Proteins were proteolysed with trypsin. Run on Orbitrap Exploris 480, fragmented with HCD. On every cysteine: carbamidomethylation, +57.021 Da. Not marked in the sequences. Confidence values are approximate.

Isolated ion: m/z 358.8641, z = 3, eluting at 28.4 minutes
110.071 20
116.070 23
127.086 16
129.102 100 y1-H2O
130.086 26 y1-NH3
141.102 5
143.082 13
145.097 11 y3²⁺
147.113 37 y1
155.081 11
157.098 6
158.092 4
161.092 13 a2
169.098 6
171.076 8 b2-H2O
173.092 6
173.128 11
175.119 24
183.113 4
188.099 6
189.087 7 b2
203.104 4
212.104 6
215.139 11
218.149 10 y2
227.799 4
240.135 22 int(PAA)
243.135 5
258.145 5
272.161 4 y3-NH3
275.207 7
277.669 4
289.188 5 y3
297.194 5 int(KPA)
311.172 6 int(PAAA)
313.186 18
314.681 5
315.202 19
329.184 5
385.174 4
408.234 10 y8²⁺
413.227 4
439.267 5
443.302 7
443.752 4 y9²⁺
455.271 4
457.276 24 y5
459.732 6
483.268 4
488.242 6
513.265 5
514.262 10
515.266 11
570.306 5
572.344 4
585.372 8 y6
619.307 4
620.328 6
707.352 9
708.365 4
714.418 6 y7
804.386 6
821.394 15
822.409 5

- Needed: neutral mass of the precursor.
  1073.570 Da = 3 × (m/z − 1.00728).

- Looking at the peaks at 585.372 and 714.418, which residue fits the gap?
  The distance between the peaks is 129.046, which fits the residue mass of glutamate (E), 129.043.

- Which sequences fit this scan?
  STATEKPAAAK
Est. probability: 0.99

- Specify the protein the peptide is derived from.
  Histone H1.1 (H1-1, P43275), residues 12 to 22.

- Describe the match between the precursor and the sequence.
  With a calculated m/z of 358.8645, the error comes to -1.1 ppm.

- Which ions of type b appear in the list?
  b2.